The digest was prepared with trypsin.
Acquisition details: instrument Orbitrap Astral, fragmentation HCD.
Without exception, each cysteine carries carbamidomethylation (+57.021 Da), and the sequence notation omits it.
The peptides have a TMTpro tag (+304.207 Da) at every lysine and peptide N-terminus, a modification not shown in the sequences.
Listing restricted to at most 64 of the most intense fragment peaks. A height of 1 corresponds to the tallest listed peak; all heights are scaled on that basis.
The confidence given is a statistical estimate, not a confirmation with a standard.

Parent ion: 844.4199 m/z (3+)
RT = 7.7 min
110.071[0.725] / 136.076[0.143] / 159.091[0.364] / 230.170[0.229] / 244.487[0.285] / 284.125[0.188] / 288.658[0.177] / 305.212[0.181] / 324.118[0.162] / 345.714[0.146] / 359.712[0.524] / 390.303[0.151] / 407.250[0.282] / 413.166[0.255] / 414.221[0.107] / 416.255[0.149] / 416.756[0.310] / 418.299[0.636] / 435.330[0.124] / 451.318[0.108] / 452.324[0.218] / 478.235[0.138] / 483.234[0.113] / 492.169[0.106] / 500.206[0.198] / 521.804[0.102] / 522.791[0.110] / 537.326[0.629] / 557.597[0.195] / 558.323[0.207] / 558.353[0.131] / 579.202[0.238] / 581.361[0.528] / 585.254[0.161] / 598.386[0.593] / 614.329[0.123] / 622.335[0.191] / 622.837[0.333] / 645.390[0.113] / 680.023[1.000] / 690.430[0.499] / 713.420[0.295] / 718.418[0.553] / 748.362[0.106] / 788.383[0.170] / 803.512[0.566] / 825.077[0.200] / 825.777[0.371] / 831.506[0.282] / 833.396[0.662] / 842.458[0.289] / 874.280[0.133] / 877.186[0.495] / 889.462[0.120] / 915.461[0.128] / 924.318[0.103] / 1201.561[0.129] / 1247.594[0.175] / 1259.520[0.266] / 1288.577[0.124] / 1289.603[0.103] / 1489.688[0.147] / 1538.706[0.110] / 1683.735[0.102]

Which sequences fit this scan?
IYHLPDAESDEDEDFK
Reliability: 99%
Could also be: none

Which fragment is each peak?
110.07 imm(H); 136.08 imm(Y); 284.13 PDA internal; 305.21 intact tag; 359.71 b3^2; 390.30 a1; 407.25 b4-18^2; 413.17 PDAE internal; 416.26 b4^2; 418.30 b1; 451.32 y1; 581.36 b2; 598.39 y2; 622.34 b8^2; 690.43 a3; 713.42 y3; 718.42 b3; 803.51 a4; 831.51 b4; 842.46 y4; 1201.56 y7; 1288.58 y8; 1683.74 y12-17

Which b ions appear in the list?
b1, b2, b3, b4 and b8.

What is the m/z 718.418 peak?
m/z 718.418 = b3; the first 3 residues (IYH), charge 1+.